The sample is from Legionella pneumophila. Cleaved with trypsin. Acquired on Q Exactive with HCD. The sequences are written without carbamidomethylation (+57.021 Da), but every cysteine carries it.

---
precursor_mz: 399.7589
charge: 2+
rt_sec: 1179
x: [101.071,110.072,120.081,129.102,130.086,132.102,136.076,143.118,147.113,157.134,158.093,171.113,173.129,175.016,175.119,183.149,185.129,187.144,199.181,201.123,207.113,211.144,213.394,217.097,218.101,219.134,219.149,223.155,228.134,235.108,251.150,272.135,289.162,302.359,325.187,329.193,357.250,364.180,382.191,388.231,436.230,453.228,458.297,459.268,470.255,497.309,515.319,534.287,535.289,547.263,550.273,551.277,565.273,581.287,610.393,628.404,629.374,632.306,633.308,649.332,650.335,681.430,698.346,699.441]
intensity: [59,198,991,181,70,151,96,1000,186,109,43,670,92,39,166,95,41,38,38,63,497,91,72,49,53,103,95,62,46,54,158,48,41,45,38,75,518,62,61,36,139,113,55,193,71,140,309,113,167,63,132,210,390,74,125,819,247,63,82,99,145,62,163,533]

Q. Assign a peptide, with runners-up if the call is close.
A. VALGTPIK 99%

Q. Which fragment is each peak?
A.
ion	m/z
y1-H2O	129.102
y1-NH3	130.086
a2	143.118
y1	147.113
internal-AL-CO	157.134
b2	171.113
internal-PI-CO	183.149
internal-AL	185.129
internal-PI	211.144
y3	357.250
y4	458.297
y5-H2O	497.309
y5	515.319
y6-H2O	610.393
y6	628.404
y7-H2O	681.430
y7	699.441

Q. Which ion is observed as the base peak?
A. The peak at m/z 143.118 is assigned to a2, which represents the first 2 residues (VA), charge 1+, minus CO.

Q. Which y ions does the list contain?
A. y1, y3, y4, y5, y6 and y7.

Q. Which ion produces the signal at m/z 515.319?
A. The signal at m/z 515.319 is annotated y5: the last 5 residues (GTPIK), charge 1+.

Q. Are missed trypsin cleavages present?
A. No.